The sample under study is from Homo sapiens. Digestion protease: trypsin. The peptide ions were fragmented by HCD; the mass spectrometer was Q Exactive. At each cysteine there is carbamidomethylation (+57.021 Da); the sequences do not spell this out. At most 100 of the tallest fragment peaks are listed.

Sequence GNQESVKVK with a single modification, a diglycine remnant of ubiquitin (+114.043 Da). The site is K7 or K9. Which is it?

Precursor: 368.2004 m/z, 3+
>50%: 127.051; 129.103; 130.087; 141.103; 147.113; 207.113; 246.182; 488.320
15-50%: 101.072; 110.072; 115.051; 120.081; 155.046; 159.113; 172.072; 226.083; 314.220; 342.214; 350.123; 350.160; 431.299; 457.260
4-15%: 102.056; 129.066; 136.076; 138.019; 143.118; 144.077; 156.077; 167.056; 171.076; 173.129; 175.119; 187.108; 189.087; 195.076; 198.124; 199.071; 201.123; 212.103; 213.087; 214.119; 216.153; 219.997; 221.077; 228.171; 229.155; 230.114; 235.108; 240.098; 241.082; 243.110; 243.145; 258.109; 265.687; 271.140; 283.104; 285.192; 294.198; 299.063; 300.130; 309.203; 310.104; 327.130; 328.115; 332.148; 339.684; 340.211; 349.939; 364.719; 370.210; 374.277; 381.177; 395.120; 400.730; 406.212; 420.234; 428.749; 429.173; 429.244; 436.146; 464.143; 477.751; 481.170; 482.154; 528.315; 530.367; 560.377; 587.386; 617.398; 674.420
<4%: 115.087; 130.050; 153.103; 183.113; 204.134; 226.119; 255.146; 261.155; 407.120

The modification must be on K7, not on K9, to fit y1 at 147.113 and y2 at 246.182. The modified site is K7, giving GNQESVK(+114.04)VK.

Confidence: 99%
Ion assignments:
  101.072 Q immonium
  102.056 E immonium
  129.103 y1-H2O
  130.087 y1-NH3
  144.077 a2
  147.113 y1
  155.046 b2-NH3
  172.072 b2
  228.171 y2-H2O
  229.155 y2-NH3
  246.182 y2
  283.104 b3-NH3
  294.198 y4^2+
  300.130 b3
  429.173 b4
  429.244 internal SVK(+114.04)
  457.260 y7-H2O^2+
  488.320 y3
  528.315 internal SVK(+114.04)V
  587.386 y4
  674.420 y5